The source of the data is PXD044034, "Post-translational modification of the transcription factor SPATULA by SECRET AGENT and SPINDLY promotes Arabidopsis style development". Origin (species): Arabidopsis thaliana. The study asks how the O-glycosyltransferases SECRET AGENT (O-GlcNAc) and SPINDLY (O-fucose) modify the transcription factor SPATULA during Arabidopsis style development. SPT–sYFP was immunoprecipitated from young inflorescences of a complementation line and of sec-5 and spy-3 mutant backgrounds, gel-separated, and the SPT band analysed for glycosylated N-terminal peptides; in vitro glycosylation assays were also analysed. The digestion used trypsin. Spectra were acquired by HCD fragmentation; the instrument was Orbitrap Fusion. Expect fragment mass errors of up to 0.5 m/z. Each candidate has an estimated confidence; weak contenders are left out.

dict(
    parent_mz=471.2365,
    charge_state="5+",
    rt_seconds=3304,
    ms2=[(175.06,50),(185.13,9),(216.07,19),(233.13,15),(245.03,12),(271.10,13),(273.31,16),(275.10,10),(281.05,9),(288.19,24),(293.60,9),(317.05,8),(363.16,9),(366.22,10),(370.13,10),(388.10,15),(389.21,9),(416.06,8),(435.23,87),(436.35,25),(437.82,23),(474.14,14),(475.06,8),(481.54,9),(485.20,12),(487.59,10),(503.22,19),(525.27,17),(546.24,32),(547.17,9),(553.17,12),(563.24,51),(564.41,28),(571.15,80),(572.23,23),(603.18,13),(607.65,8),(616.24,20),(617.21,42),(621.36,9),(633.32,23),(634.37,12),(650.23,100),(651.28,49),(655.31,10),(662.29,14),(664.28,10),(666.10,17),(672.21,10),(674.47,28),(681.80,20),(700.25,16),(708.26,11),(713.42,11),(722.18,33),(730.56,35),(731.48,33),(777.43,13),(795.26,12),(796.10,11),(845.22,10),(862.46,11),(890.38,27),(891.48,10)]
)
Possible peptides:
1. IN[Deamidated]HHLHHPPSSSDEISQFLR (prob. 90%)
Mods: deamidation on N2; Formula: C103H154N32O32; Monoisotopic mass: 2351.1407 Da; Mass error: +2.3 ppm; Intensity explained: 47%; Precursor neutral mass: 2351.146 Da; Residues whose order the peaks leave open: I1-H3, P8-D13
Labelled peaks:
mz,ion
175.06,y1+
288.19,y2+
435.23,y3+
563.24,y4+
650.23,y5+
366.22,b3+
503.22,b4+
616.24,b5+
890.38,b7+
730.56,b13++
795.26,b14++
271.10,y2-NH3+
546.24,y4-NH3+
633.32,y5-NH3+
485.20,b4-H2O+
436.35,y3+ iso1
547.17,y4-NH3+ iso1
634.37,y5-NH3+ iso1
651.28,y5+ iso1
891.48,b7+ iso1